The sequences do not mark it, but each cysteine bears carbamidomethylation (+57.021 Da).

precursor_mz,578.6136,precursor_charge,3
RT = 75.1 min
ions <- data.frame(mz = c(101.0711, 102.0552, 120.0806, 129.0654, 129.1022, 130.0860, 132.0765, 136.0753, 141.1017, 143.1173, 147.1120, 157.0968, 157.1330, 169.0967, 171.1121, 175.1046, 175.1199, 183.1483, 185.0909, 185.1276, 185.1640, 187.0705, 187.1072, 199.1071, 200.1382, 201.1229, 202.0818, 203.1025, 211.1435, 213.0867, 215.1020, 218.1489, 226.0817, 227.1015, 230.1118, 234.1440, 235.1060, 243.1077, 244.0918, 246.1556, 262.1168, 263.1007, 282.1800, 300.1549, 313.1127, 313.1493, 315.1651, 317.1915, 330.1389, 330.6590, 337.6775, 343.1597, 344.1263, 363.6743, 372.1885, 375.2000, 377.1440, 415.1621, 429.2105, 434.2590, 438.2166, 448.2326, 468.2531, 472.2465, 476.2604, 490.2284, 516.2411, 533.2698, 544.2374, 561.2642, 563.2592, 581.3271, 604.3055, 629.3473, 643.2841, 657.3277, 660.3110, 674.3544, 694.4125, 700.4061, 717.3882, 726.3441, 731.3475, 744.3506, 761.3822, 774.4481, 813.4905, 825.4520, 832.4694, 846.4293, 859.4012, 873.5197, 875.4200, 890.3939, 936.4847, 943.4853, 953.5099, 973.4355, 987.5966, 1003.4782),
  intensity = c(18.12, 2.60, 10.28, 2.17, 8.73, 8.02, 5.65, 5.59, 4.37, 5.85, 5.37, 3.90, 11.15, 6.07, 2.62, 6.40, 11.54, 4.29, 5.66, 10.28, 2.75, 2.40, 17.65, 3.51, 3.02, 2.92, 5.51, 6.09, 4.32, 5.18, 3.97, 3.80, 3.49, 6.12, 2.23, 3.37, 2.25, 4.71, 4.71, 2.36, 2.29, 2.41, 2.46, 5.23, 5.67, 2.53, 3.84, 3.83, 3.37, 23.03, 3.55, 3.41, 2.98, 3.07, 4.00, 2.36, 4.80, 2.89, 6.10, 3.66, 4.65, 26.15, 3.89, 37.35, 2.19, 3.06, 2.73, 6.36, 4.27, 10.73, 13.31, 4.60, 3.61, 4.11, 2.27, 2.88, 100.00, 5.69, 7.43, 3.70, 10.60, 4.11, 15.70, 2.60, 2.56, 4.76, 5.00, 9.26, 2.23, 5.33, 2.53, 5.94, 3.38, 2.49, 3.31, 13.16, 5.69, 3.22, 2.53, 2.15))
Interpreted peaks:
- 660.3110: y6
- 448.2326: y4
- 330.6590: y6++
- 101.0711: immonium Q
- 731.3475: y7
- 563.2592: y5
- 175.1199: y1
- 157.1330: a2
- 561.2642: b5
- 185.1276: b2
- 120.0806: immonium F
- 533.2698: a5
- 429.2105: b4-H2O
- 169.0967: internal AP
- 674.3544: b6
- 185.0909: internal PD-CO
- 202.0818: internal SN
- 300.1549: b3
- 213.0867: internal PD
- 377.1440: internal DFN
- 243.1077: internal NQ
- 141.1017: internal AP-CO
- 544.2374: b5-NH3
- 315.1651: internal NLS
- 317.1915: y3
- 875.4200: b8
- 330.1389: internal SNQ
- 973.4355: y9
- 490.2284: internal DFNL
- 344.1263: internal PDM
- 201.1229: internal LS
- 415.1621: internal APDM
- 657.3277: b6-NH3
- 744.3506: b7-NH3
- 761.3822: b7
- 859.4012: y8
- 263.1007: internal DF
- 187.0705: internal AD
- 246.1556: y2
- 375.2000: internal FNL
- 262.1168: internal FN
- 643.2841: y6-NH3
- 235.1060: internal DF-CO
- 1003.4782: b9
Rank 1: IADFNLSNQAPDMAAR (prob. 99%)
Molecular formula: C73H116N22O25S; Calculated mass: 1732.8203 Da; Share of listed intensity explained: 55%; Protein match: Protein kinase domain-containing protein (Mp_7g17560, A0AAF6C0T5); Protein positions: 220-235; Taxon: Marchantia polymorpha; Measured neutral mass: 1732.819 Da

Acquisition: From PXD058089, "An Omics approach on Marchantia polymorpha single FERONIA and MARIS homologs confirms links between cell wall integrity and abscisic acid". The sample was sourced from Marchantia polymorpha. Recorded for this sample: run type: fraction series; material: thallus with rhizoids; pooled conditions: Tak-1, Tak-2, Mpfer-1, Mpmri-1; extract: strong cation exchange fractionation; fraction: SCX fraction 5. Cleavage enzyme: trypsin. Mass spectrometer: Q Exactive Plus. Fragmentation method: HCD.